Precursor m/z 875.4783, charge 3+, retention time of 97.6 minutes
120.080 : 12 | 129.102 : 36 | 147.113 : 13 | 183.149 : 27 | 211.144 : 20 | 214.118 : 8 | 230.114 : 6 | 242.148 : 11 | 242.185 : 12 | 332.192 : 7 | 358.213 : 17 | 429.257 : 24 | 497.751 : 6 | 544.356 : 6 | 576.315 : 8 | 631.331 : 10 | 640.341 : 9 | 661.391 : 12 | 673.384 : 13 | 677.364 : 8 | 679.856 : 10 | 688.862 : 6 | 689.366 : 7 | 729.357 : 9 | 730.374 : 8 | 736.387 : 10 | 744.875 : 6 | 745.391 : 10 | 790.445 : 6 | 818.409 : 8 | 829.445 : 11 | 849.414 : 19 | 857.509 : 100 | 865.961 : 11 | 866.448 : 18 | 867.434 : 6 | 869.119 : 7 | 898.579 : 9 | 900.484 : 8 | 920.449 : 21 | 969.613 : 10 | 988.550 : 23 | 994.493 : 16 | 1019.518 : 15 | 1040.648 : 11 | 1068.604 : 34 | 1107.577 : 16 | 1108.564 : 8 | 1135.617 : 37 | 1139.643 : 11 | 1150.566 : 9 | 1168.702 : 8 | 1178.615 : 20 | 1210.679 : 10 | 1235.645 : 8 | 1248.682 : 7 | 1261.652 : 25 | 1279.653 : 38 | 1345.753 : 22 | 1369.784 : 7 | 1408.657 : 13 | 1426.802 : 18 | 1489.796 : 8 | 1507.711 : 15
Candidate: AGLITTDHGQIATPIFMPVGTVGTVK (probable, 90%)
Molecular formula: C118H194N30O35S; Calculated mass: 2623.4044 Da; Error: +3.3 ppm; Matched intensity: 57%; Cleavages seen: 11 of 25; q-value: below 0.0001; Protein match: Queuine tRNA-ribosyltransferase (tgt, A0A6N2XMN1); Location: 16-41; Taxon: Bacteroides intestinalis
Annotation:
- F immonium, 120.080
- y(1)-H2O, 129.102
- y(1), 147.113
- int(PI-CO), 183.149
- int(PI), 211.144
- b(3), 242.148
- int(PIF), 358.213
- y(9)++, 429.257
- b(10)++, 497.751
- b(13)-H2O++, 631.331
- b(13)++, 640.341
- y(7), 661.391
- y(13)++, 673.384
- b(14)-H2O++, 679.856
- b(14)++, 688.862
- b(14)++ iso1, 689.366
- y(9), 857.509
- y(10), 988.550
- b(10), 994.493
- b(11), 1107.577
- y(11), 1135.617
- b(12), 1178.615
- b(13)-H2O, 1261.652
- b(13), 1279.653
- y(13), 1345.753
- b(15), 1489.796
Looks chimeric with: IKVEEMVAGDIGC[Carbamidomethyl]TVK (2+), giving b(2) 242.185, y(6) 677.364, b(7) 829.445, y(8) 849.414, b(8) 900.484, y(9) 920.449, y(10) 1019.518, y(11) 1150.566, y(14) 1507.711

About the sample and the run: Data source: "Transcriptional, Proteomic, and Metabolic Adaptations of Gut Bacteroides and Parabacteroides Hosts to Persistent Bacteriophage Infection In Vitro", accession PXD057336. The peptides result from digestion with trypsin. Precursors were fragmented using HCD; instrument: Orbitrap Exploris 480.